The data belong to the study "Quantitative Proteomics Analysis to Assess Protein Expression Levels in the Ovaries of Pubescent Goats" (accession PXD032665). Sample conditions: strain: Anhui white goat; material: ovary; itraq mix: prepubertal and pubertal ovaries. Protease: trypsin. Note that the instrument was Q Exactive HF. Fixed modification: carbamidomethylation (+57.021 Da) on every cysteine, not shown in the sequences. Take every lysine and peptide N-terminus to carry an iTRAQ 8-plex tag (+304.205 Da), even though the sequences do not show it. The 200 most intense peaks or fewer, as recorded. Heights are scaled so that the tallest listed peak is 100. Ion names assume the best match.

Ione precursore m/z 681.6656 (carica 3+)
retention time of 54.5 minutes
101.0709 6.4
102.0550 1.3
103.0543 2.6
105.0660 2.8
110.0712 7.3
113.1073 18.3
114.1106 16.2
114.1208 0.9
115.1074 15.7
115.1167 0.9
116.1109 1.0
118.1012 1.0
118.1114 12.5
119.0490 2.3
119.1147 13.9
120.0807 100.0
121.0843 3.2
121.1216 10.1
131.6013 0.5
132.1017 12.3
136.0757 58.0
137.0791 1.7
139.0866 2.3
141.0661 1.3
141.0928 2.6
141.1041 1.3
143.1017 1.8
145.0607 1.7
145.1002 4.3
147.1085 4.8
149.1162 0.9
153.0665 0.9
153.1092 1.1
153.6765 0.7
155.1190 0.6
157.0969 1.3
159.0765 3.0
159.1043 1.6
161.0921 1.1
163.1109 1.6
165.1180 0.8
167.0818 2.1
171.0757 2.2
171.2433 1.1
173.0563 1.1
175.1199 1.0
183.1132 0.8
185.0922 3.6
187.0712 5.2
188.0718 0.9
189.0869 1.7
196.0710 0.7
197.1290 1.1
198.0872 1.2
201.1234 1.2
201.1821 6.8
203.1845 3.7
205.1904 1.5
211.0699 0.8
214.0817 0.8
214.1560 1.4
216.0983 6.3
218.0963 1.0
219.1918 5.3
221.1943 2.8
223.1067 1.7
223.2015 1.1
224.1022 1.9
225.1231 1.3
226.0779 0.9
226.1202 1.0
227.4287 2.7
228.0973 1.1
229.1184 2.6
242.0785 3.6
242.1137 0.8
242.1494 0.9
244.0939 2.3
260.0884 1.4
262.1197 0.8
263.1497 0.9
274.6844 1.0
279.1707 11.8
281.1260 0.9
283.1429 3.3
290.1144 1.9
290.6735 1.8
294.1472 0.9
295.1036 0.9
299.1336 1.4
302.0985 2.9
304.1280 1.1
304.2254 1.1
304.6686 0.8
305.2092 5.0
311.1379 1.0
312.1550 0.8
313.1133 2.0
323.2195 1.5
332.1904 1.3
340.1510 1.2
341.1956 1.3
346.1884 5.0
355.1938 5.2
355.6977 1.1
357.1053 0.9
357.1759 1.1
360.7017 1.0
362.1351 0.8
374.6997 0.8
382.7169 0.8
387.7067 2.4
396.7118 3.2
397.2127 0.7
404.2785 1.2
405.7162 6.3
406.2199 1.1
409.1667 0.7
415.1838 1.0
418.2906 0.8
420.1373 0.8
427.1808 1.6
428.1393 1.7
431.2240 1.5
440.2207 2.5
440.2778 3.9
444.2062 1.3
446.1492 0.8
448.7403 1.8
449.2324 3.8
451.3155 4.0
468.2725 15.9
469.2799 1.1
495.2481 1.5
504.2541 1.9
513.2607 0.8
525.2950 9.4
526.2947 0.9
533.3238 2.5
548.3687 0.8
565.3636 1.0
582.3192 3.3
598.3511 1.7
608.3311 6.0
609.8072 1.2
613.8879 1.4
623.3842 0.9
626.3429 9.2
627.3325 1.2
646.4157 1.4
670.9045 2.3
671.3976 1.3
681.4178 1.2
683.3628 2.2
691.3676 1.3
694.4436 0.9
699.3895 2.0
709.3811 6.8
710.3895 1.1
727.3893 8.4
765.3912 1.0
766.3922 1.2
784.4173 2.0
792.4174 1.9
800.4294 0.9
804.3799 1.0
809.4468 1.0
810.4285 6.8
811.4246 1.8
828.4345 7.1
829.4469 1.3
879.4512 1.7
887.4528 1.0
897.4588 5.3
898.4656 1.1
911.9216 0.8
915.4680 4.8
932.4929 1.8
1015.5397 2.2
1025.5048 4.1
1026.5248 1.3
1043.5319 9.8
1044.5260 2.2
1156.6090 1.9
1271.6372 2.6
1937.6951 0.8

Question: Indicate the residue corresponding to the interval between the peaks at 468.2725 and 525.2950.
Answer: Observed difference: 57.0225. Matching residue: glycine (G). Residue mass: 57.0215.

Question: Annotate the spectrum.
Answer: 132.1017 -> y1 +L | 279.1707 -> y2 +F | 468.2725 -> b1 +Y | 525.2950 -> b2 +G | 626.3429 -> b3 +T | 727.3893 -> b4 +T | 828.4345 -> b5 +T | 915.4680 -> b6 +S | 1043.5319 -> b7 +Q | 1156.6090 -> b8 +L | 1271.6372 -> b9 +D | 608.3311 -> b3-H2O | 709.3811 -> b4-H2O | 810.4285 -> b5-H2O | 897.4588 -> b6-H2O | 440.2778 -> a1 | 598.3511 -> a3 | 141.0661 -> internal-GT-H2O | 145.0607 -> internal-GS | 159.0765 -> internal-GT | 161.0921 -> internal-TS-CO | 171.0757 -> internal-TS-H2O | 173.0563 -> internal-DG | 187.0712 -> internal-DA | 189.0869 -> internal-TS | 198.0872 -> internal-SQ-H2O | 201.1234 -> internal-LD-CO | 214.1560 -> internal-QL-CO | 216.0983 -> internal-SQ | 229.1184 -> internal-LD | 242.0785 -> internal-DGS-H2O | 242.1494 -> internal-QL | 244.0939 -> internal-ADG | 260.0884 -> internal-DGS | 283.1429 -> internal-YF-CO | 302.0985 -> internal-DAD | 311.1379 -> internal-YF | 357.1759 -> internal-QLD | 415.1838 -> internal-LDAD | 444.2062 -> internal-SQLD | 101.0709 -> immonium Q | 136.0757 -> immonium Y | 305.2092 -> intact tag | 113.1073 -> reporter ion | 114.1106 -> reporter ion | 114.1208 -> reporter ion | 115.1074 -> reporter ion | 115.1167 -> reporter ion | 116.1109 -> reporter ion | 118.1012 -> reporter ion | 118.1114 -> reporter ion | 119.1147 -> reporter ion | 121.1216 -> reporter ion | 137.0791 -> immonium Y+i | 469.2799 -> b1+i | 526.2947 -> b2+i | 710.3895 -> b4-H2O+i | 811.4246 -> b5-H2O+i | 898.4656 -> b6-H2O+i | 1044.5260 -> b7+i

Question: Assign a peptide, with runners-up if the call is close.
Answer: YGTTTSQLDADGSYFL
Match probability: 99%
Competing matches: n/a

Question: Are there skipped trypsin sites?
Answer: Missed cleavages: none.

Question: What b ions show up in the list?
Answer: b1, b2, b3, b4, b5, b6, b7, b8 and b9.

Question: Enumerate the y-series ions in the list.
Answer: y1 and y2.